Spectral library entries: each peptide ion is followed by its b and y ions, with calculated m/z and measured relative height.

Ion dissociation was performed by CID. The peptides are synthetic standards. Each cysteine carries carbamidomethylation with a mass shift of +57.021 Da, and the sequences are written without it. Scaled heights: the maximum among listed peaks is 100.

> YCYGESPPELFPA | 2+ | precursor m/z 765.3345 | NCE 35
324.10	6	b2
334.18	8	y3
447.26	1	y4
487.16	5	b3
544.19	2	b4
576.30	1	y5
673.23	45	b5
673.36	45	y6
760.26	1	b6
770.41	15	y7
857.31	57	b7
857.44	57	y8
954.37	1	b8
986.48	1	y9
1043.50	5	y10
1083.41	4	b9
1196.49	19	b10
1206.57	1	y11
1343.56	100	b11
1366.60	1	y12

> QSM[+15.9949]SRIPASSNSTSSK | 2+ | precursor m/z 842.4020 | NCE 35
321.18	8	y3
422.22	9	y4
483.23	2	y10(2+)
509.26	28	y5
539.77	8	y11(2+)
606.27	26	b5
617.82	13	y12(2+)
623.30	24	y6
661.34	15	y13(2+)
710.33	16	y7
719.35	51	b6
725.83	5	b14(2+)
734.86	43	y14(2+)
769.35	18	b15(2+)
778.37	30	y15(2+)
797.36	62	y8
816.40	38	b7
887.44	6	b8
965.45	100	y10
974.47	5	b9
1061.50	7	b10
1078.54	21	y11
1175.55	8	b11
1234.64	5	y12
1262.58	6	b12
1363.63	4	b13
1450.66	6	b14
1537.69	13	b15
1555.74	8	y15

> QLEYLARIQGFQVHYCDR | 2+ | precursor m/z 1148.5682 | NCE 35
371.19	1	b3
450.18	5	y3
534.26	2	b4
558.31	4	b9(2+)
591.26	2	y9(2+)
613.24	6	y4
647.34	3	b5
655.29	6	y10(2+)
660.36	4	b11(2+)
711.83	3	y11(2+)
718.38	6	b6
724.39	5	b12(2+)
750.30	17	y5
825.40	5	y13(2+)
842.45	3	b14(2+)
849.37	16	y6
874.48	7	b7
881.94	1	y14(2+)
923.98	4	b15(2+)
963.48	100	y15(2+)
977.43	17	y7
987.56	9	b8
1004.00	8	b16(2+)
1061.51	20	b17(2+)
1115.62	9	b9
1124.49	6	y8
1172.64	2	b10
1181.52	11	y9
1309.57	10	y10
1319.71	4	b11
1422.66	13	y11
1447.77	64	b12
1546.84	15	b13
1578.76	13	y12
1649.80	6	y13
1683.90	10	b14

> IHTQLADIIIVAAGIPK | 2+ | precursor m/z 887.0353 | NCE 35
244.17	1	y2
251.15	13	b2
352.20	11	b3
357.25	5	y3
414.27	9	y4
441.29	1	y9(2+)
446.75	1	b8(2+)
480.26	12	b4
485.31	12	y5
503.29	2	b9(2+)
555.35	1	y11(2+)
556.35	21	y6
559.83	3	b10(2+)
593.34	31	b5
609.37	5	b11(2+)
644.88	4	b12(2+)
647.41	4	y13(2+)
655.41	21	y7
664.38	22	b6
680.40	3	b13(2+)
708.91	9	b14(2+)
711.44	1	y14(2+)
765.46	2	b15(2+)
768.50	32	y8
779.40	27	b7
813.98	3	b16(2+)
830.49	50	y16(2+)
881.58	1	y9
892.49	15	b8
994.67	37	y10
1005.57	34	b9
1109.69	53	y11
1118.66	23	b10
1180.73	91	y12
1217.73	27	b11
1288.76	17	b12
1293.81	39	y13
1359.80	15	b13
1416.82	21	b14
1421.87	71	y14
1522.92	100	y15
1529.91	36	b15
1626.96	1	b16

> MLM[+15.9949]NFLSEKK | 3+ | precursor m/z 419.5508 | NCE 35
138.11	1	y2(2+)
147.11	3	y1
245.13	8	b2
246.14	5	y4(2+)
275.21	8	y2
302.69	4	y5(2+)
376.22	5	y6(2+)
392.17	14	b3
404.25	16	y3
433.24	5	y7(2+)
491.28	35	y4
506.76	85	y8(2+)
555.77	4	b9(2+)
563.30	100	y9(2+)
604.37	6	y5
653.28	16	b5
751.43	1	y6
766.36	1	b6
853.39	1	b7
865.48	1	y7
982.44	1	b8

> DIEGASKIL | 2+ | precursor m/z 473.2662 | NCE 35
132.10	1	y1
229.12	17	b2
245.19	17	y2
266.18	1	y5(2+)
294.69	1	y6(2+)
351.18	6	b7(2+)
358.16	10	b3
359.21	7	y7(2+)
373.28	5	y3
407.72	21	b8(2+)
415.18	3	b4
460.31	10	y4
486.22	6	b5
531.35	3	y5
573.25	6	b6
588.37	24	y6
701.35	46	b7
717.41	33	y7
814.43	100	b8
830.50	1	y8

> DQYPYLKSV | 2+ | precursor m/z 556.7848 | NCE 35
205.12	10	y2
244.09	49	b2
305.18	1	y5(2+)
333.21	22	y3
353.71	1	y6(2+)
407.16	35	b3
435.24	5	y7(2+)
446.30	7	y4
454.73	2	b7(2+)
498.25	14	b8(2+)
504.21	1	b4
609.36	3	y5
667.27	4	b5
706.41	100	y6
780.36	26	b6
869.48	43	y7
908.45	14	b7
995.48	7	b8
997.54	1	y8

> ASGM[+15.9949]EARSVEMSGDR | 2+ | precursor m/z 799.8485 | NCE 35
290.15	2	y2
347.17	7	y3
363.13	1	b4
397.18	1	y7(2+)
403.68	2	b8(2+)
434.20	16	y4
440.70	1	y8(2+)
453.21	1	b9(2+)
492.18	1	b5
554.26	3	y10(2+)
565.24	4	y5
583.25	2	b11(2+)
618.79	1	y11(2+)
626.77	6	b12(2+)
655.28	3	b13(2+)
692.30	8	y12(2+)
694.28	1	y6
712.79	9	b14(2+)
719.31	3	b7
764.33	13	y14(2+)
793.35	9	y7
880.38	1	y8
905.41	1	b9
1034.46	3	b10
1036.48	6	y9
1107.52	6	y10
1165.50	17	b11
1236.56	5	y11
1252.53	6	b12
1309.55	5	b13
1383.60	1	y12
1424.58	100	b14

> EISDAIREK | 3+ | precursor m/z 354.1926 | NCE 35
138.58	1	y2(2+)
147.11	1	y1
216.63	4	y3(2+)
243.13	1	b2
273.17	1	y4(2+)
276.16	1	y2
308.69	17	y5(2+)
330.17	1	b3
366.21	29	y6(2+)
393.21	1	b7(2+)
409.72	100	y7(2+)
432.26	1	y3
445.19	11	b4
457.73	1	b8(2+)
466.26	1	y8(2+)
516.23	1	b5
545.34	1	y4
616.38	1	y5
629.31	1	b6
731.40	1	y6
785.42	1	b7
818.44	1	y7

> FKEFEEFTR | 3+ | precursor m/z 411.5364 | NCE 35
138.59	1	y2(2+)
138.59	1	b2(2+)
175.12	13	y1
203.11	1	b3(2+)
212.12	11	y3(2+)
276.17	42	y2
276.17	42	b2
341.16	27	y5(2+)
341.17	27	b5(2+)
405.69	100	b6(2+)
414.70	1	y6(2+)
423.24	71	y3
479.22	10	y7(2+)
479.22	10	b7(2+)
529.75	3	b8(2+)
543.27	35	y8(2+)
552.28	51	y4
552.28	51	b4
681.32	11	y5
681.32	11	b5
810.37	7	b6
828.39	1	y6
957.43	1	y7
957.44	1	b7

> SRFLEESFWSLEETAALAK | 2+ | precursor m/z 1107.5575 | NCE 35
331.23	8	y3
391.21	4	b3
402.27	15	y4
473.27	17	y9(2+)
473.31	17	y5
504.29	16	b4
574.36	22	y6
609.82	2	y11(2+)
633.34	55	b5
635.30	3	b10(2+)
683.36	4	y12(2+)
691.84	8	b11(2+)
703.40	39	y7
726.87	8	y13(2+)
756.36	6	b12(2+)
762.38	65	b6
791.39	8	y14(2+)
820.88	7	b13(2+)
832.44	34	y8
849.41	29	b7
871.41	16	b14(2+)
906.93	15	b15(2+)
912.46	4	y16(2+)
942.44	52	b16(2+)
945.53	28	y9
985.99	10	y17(2+)
996.48	57	b8
998.99	23	b17(2+)
1032.56	79	y10
1034.50	21	b18(2+)
1182.56	100	b9
1218.64	34	y11
1269.59	37	b10
1365.70	22	y12
1382.67	51	b11
1452.74	49	y13
1511.72	70	b12
1581.78	45	y14
1640.76	62	b13
1710.82	6	y15
1741.81	19	b14
1812.84	34	b15
1823.91	5	y16
1883.88	63	b16
1996.97	62	b17

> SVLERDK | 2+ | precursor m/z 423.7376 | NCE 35
147.11	5	y1
187.11	22	b2
262.14	2	y2
274.15	1	y4(2+)
300.19	5	b3
330.69	57	y5(2+)
350.68	1	b6(2+)
380.22	8	y6(2+)
418.24	9	y3
429.23	1	b4
547.28	26	y4
585.34	3	b5
660.37	100	y5
700.36	18	b6
759.44	1	y6

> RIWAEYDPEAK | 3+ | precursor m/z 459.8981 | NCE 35
147.11	2	y1
174.10	2	y3(2+)
218.15	5	y2
222.63	13	y4(2+)
228.64	2	b3(2+)
264.16	9	b4(2+)
270.19	12	b2
280.14	13	y5(2+)
328.68	56	b5(2+)
347.19	2	y3
361.67	100	y6(2+)
410.21	27	b6(2+)
426.19	19	y7(2+)
444.25	80	y4
456.27	1	b3
461.71	1	y8(2+)
467.72	19	b7(2+)
516.25	2	b8(2+)
527.31	66	b4
554.75	3	y9(2+)
559.27	63	y5
580.77	10	b9(2+)
616.29	11	b10(2+)
656.35	97	b5
722.34	95	y6
819.41	4	b6
851.38	6	y7
922.42	1	y8
934.44	4	b7
1031.49	1	b8
1160.54	1	b9